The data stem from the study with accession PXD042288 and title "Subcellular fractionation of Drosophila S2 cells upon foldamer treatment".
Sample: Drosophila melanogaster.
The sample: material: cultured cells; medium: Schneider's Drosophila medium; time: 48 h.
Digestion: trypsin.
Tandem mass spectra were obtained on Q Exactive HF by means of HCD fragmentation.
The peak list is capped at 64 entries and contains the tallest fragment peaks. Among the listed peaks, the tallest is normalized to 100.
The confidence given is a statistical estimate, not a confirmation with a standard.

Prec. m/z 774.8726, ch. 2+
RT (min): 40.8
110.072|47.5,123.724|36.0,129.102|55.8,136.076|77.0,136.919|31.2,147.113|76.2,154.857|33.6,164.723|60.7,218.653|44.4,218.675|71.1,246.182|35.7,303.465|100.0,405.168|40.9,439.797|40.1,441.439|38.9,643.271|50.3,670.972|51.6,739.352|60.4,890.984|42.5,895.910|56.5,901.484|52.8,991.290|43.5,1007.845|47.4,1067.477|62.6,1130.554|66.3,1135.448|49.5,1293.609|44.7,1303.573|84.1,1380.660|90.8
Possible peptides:
  APSYNDFHEELVK (0.99)
PTMs: none; Elemental formula: C70H101N17O23; Precursor mass error: +3.2 ppm; Share of listed intensity explained: 47%; Bond coverage: 7 of 12; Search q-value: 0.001; Protein's organism: Drosophila melanogaster
Peak assignments: [(147.113, "y(1)"), (246.182, "y(2)"), (901.484, "y(7)"), (1130.554, "y(9)"), (1293.609, "y(10)"), (1380.660, "y(11)"), (739.352, "y(12)²⁺"), (1303.573, "b(11)"), (129.102, "y(1)-H2O"), (643.271, "b(11)-H2O²⁺"), (110.072, "imm. H"), (136.076, "imm. Y")]